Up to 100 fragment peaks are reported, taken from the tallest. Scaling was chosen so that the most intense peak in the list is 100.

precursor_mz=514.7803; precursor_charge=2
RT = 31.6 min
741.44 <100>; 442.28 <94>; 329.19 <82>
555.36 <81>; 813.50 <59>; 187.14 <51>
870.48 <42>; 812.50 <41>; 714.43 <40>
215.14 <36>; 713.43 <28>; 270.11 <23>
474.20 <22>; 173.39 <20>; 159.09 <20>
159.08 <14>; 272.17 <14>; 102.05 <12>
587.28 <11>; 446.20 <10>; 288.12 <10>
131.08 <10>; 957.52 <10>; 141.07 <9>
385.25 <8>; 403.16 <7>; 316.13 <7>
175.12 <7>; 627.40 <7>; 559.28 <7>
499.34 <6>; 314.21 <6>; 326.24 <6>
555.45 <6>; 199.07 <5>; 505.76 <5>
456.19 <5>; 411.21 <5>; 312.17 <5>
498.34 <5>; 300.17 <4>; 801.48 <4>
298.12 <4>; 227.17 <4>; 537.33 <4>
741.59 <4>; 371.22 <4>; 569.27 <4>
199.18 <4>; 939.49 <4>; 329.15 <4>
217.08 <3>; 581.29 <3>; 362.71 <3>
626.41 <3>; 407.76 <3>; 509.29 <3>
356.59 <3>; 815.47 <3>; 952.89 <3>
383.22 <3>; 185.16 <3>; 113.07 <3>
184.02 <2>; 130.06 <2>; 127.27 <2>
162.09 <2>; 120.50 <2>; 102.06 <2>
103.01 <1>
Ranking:
  ASEWILGPR (prob. 99%)
Neutral mass: 1027.546 Da; Residues the ladder does not order: none
Peak labels:
ion	m/z
imm. E	102.05
a2	131.08
b2-H2O	141.07
b2	159.08
imm. W	159.09
y1	175.12
int SE-H2O	199.07
int IL-CO	199.18
int SE	217.08
int IL	227.17
b3-H2O	270.11
y2	272.17
b3	288.12
int EW-H2O	298.12
int WI	300.17
y3-NH3	312.17
int EW	316.13
y3	329.19
y6-NH3++	362.71
y6++	371.22
int SEW	403.16
y4	442.28
a4	446.20
b4-H2O	456.19
b4	474.20
y5	555.36
a5	559.28
b5-H2O	569.27
b5	587.28
y6	741.44
y7	870.48
y8-H2O	939.49
y8	957.52

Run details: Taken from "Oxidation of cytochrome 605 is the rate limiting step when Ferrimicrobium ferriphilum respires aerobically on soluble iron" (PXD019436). Sample organism: Ferrimicrobium acidiphilum DSM 19497. Experimental condition: run type: fraction series; strain: DSM 19497; material: cells; fraction: basic reverse phase fraction 11. Enzyme: trypsin. Mass spectrometer Orbitrap Fusion, fragmentation HCD.